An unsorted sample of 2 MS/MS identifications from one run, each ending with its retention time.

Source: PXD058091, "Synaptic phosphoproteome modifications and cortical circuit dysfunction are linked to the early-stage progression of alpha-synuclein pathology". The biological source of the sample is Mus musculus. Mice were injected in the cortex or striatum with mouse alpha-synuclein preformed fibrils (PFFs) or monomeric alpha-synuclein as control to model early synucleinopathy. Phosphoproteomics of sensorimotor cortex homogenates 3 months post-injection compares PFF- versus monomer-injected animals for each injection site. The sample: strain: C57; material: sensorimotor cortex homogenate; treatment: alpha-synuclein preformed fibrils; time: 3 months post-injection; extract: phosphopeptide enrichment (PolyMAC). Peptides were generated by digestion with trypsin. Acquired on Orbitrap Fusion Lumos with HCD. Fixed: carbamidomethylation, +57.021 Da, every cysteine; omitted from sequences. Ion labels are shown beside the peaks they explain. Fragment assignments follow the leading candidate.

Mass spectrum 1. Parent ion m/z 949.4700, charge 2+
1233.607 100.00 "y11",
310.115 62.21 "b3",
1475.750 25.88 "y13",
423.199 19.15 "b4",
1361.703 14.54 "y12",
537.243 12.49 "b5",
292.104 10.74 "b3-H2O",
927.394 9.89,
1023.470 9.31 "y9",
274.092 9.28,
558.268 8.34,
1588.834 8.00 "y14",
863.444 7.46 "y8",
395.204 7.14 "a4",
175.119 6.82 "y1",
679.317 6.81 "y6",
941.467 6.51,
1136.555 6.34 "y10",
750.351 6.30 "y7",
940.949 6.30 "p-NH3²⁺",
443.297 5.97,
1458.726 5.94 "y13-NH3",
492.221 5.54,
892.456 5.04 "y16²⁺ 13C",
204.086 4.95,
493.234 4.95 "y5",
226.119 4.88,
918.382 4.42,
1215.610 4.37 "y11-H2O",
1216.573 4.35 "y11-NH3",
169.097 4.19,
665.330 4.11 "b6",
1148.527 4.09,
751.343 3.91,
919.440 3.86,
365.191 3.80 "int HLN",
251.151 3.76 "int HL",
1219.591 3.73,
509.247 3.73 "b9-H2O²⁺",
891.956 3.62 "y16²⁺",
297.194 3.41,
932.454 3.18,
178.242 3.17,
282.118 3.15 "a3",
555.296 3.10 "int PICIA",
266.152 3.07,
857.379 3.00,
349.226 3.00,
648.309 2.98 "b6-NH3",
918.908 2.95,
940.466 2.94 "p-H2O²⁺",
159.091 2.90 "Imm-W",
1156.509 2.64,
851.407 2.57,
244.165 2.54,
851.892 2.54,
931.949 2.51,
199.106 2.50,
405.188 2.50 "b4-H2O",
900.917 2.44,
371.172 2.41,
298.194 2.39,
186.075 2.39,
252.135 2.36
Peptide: DGHLNKPICIAWSSSGR (confidence 99%)
Recorded at 45.3 min

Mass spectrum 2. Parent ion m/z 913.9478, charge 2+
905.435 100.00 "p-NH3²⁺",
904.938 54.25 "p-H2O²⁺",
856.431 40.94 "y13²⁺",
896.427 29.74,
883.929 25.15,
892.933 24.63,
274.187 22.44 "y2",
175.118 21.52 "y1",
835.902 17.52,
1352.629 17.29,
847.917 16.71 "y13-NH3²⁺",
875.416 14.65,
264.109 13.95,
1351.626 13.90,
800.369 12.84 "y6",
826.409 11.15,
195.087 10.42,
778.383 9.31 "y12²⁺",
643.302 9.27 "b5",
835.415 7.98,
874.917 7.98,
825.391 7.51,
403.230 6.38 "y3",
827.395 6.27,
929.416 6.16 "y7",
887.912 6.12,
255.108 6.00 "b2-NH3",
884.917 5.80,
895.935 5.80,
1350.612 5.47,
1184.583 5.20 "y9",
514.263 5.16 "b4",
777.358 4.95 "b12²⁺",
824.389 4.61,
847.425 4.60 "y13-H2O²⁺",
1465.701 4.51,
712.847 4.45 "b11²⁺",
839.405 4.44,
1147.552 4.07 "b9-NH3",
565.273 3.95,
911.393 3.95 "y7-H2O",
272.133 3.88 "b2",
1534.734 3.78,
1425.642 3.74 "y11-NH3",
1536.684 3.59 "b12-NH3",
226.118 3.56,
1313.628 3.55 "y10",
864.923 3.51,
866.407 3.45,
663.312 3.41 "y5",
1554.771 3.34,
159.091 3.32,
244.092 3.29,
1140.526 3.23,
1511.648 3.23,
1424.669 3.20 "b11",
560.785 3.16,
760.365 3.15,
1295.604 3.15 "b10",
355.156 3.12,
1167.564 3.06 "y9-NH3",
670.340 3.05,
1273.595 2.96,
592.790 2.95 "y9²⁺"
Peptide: DRLEEVREHMEEVR (confidence 99%)
Recorded at 40.2 min